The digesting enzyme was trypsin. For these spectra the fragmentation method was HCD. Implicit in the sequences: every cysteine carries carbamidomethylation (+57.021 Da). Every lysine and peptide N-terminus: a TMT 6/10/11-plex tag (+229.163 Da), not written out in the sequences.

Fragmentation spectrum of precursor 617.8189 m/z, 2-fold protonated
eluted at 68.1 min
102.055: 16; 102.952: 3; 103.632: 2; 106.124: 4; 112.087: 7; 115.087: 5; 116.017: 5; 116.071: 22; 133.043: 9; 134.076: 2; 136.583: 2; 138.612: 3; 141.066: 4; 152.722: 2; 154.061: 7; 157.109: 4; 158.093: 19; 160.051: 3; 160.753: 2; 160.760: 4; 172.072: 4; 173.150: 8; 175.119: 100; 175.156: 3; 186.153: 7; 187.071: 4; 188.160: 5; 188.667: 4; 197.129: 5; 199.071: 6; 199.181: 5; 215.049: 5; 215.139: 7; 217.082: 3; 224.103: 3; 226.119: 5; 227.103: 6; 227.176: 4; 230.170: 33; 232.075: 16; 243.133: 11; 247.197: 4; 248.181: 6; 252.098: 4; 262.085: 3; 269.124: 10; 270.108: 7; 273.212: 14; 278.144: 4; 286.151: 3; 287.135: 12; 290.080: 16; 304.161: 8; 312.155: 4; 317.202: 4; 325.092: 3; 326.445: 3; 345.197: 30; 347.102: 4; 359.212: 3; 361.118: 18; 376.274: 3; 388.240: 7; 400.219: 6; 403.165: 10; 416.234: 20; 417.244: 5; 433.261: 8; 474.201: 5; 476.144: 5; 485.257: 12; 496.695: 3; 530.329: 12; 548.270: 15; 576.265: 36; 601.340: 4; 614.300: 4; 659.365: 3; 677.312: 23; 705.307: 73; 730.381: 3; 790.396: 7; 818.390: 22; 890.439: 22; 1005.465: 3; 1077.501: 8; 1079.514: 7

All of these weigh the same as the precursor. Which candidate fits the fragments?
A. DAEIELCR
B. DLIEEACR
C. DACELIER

C
Per candidate, the matched b and y ions number 4 for A, 3 for B and 10 for C.

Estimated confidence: 99%
What each peak is: 102.055 [E immonium], 112.087 [R-NH3 immonium], 133.043 [C(cam) immonium], 157.109 [y1-H2O], 158.093 [y1-NH3], 175.119 [y1], 199.181 [int LI-CO], 215.139 [int EL-CO], 227.176 [int LI], 230.170 [whole tag], 232.075 [int AC], 243.133 [int EL], 262.085 [int CE-CO], 286.151 [y2-H2O], 287.135 [y2-NH3], 290.080 [int CE], 304.161 [y2], 317.202 [a1], 345.197 [b1], 361.118 [int ACE], 388.240 [a2], 400.219 [y3-NH3], 403.165 [int CEL], 416.234 [b2], 417.244 [y3], 474.201 [int ACEL], 485.257 [int ELIE], 530.329 [y4], 548.270 [a3], 576.265 [b3], 677.312 [a4], 705.307 [b4], 790.396 [a5], 818.390 [b5], 890.439 [y7]